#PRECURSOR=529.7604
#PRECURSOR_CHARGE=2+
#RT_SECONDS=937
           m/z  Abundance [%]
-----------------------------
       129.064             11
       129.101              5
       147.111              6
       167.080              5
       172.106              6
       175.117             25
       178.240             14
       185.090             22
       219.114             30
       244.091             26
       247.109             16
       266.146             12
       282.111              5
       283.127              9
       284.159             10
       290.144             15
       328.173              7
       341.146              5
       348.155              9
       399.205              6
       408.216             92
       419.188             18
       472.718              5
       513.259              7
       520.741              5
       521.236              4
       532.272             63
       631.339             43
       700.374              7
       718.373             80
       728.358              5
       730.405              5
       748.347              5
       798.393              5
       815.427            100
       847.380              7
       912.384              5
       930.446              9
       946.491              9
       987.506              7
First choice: AGDPSVLEDR
Estimated confidence: very strong
Other contenders: n/a
Modified residues: none; Formula: C43H71N13O18; Precursor mass error: +2.1 ppm; Share of listed intensity explained: 75%; Cleavages seen: 8 of 9; Precursor neutral mass: 1057.506 Da; Order not shown by the fragments: A1-G2
Peak assignments: 175.117 y1+; 290.144 y2+; 419.188 y3+; 532.272 y4+; 631.339 y5+; 718.373 y6+; 815.427 y7+; 408.216 y7++; 930.446 y8+; 129.064 b2+; 244.091 b3+; 341.146 b4+; 700.374 y6-H2O+; 798.393 y7-NH3+; 399.205 y7-H2O++; 521.236 precursor-NH3++; 167.080 int(PS-H2O); 185.090 int(PS); 284.159 int(PSV)

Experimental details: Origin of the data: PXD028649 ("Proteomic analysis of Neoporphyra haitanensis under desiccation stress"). Biological source: Pyropia haitanensis. Enzymatic digestion was performed using trypsin. Fragmentation was carried out by HCD, with Orbitrap Fusion Lumos as the instrument.